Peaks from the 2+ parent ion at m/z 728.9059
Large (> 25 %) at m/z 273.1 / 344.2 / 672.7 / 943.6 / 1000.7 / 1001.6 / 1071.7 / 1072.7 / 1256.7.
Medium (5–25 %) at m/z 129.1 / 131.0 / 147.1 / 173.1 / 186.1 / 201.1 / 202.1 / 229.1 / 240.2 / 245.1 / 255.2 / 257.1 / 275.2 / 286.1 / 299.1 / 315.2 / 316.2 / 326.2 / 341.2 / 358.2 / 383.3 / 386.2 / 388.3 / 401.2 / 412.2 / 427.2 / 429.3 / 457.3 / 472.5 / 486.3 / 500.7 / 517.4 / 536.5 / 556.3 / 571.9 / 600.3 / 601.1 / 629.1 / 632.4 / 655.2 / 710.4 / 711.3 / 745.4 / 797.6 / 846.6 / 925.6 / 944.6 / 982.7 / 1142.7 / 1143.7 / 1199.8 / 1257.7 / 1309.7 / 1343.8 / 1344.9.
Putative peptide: ISGGAAGPTIDELKK [confident, 99%]
Mods: none
Molecular formula: C63H109N17O22
Monoisotopic mass: 1455.7933 Da
Error: +2.7 ppm
Intensity explained: 69%
Cleavages seen: 14 of 14
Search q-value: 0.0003
Protein: Prokaryotic-type class I peptide chain release factors domain-containing protein (Tb10.70.7440, Q38CG3)
Organism: Trypanosoma brucei
Neutral mass: 1455.797 Da
Residues the ladder does not order: none
Fragment assignments: 1000.7 is y9, 1071.7 is y10, 943.6 is y8, 1001.6 is y9 iso1, 1072.7 is y10 iso1, 672.7 is y14++, 1256.7 is y13, 1343.8 is y14, 944.6 is y8 iso1, 129.1 is y1-H2O, 1257.7 is y13 iso1, 629.1 is y13++, 173.1 is a2, 201.1 is b2, 632.4 is y5, 358.2 is a5, 1344.9 is y14 iso1, 472.5 is y8++, 536.5 is y10++, 147.1 is y1, 1142.7 is y11, 517.4 is y4, 275.2 is y2, 429.3 is a6, 1143.7 is y11 iso1, 745.4 is y6, 315.2 is b4, 386.2 is b5, 388.3 is y3, 1199.8 is y12, 925.6 is y8-H2O, 797.6 is a10, 240.2 is b3-H2O, 457.3 is b6, 571.9 is y11++, 600.3 is y12++, 846.6 is y7, 486.3 is a7

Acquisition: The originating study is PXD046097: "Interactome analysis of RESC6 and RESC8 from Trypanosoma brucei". The material is from Trypanosoma brucei. The study asks how the organizer protein RESC14 shapes protein interactions within the RNA editing substrate binding complex in Trypanosoma brucei mitochondria. RESC6 and RESC8 were TurboID-tagged in a RESC14 RNAi background, biotinylated mitochondrial proteins were pulled down with streptavidin, and the parental 29-13 cells served as the negative control. Experimental condition: strain: procyclic form 29-13; material: mitochondrial extract; extract: streptavidin pulldown of biotinylated proteins; genotype: RESC8-TurboID, RESC14 RNAi. Protease used: trypsin. The instrument was Orbitrap Fusion Lumos, and the fragmentation method was HCD. Expect fragment mass errors of up to 0.5 m/z.